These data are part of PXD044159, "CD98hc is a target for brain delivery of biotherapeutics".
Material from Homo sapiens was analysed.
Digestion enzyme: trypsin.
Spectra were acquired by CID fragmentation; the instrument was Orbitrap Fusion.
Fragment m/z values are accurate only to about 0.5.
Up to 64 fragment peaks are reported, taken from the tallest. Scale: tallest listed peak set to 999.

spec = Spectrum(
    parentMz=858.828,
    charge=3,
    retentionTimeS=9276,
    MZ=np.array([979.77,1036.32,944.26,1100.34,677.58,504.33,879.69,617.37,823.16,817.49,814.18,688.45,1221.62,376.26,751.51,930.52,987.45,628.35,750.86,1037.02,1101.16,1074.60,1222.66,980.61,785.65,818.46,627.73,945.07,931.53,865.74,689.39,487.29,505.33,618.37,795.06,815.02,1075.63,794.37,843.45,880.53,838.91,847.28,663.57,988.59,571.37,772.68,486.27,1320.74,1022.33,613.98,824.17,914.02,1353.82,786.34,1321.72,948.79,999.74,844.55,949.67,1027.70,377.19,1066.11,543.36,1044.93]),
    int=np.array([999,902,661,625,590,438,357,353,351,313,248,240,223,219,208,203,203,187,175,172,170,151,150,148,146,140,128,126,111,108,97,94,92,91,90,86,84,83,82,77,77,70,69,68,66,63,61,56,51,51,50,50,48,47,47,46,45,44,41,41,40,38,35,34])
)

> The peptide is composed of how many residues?
Its length is 19 residues.

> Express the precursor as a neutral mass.
(m/z − 1.00728) × 3 = 2573.462 Da.

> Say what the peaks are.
[(376.26, "y1"), (504.33, "y2"), (617.37, "y3"), (688.45, "y4"), (817.49, "y5"), (987.45, "y7"), (1074.60, "y8"), (1221.62, "y9"), (1320.74, "y10"), (1066.11, "y17 2+"), (543.36, "b3"), (843.45, "b5"), (571.37, "b8 2+"), (628.35, "b9 2+"), (1353.82, "b10"), (677.58, "b10 2+"), (750.86, "b11 2+"), (794.37, "b12 2+"), (879.69, "b14 2+"), (944.26, "b15 2+"), (979.77, "b16 2+"), (1036.32, "b17 2+"), (1100.34, "b18 2+"), (486.27, "y2-H2O"), (487.29, "y2-NH3"), (785.65, "b12-H2O 2+"), (814.18, "y13-H2O 2+ or b13-H2O 2+"), (823.16, "y13 2+ or b13 2+"), (930.52, "y6 or b6"), (377.19, "y1 13C"), (505.33, "y2 13C"), (618.37, "y3 13C"), (689.39, "y4 13C"), (818.46, "y5 13C"), (844.55, "b5 13C"), (988.59, "y7 13C"), (1075.63, "y8 13C"), (1222.66, "y9 13C"), (1321.72, "y10 13C")]

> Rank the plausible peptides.
(tmt)-TIVHYSPNLVFSGIEAIQK(tmt) [99%]

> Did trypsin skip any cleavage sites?
No site was missed.

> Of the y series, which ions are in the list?
y1, y2, y3, y4, y5, y7, y8, y9, y10 and y17.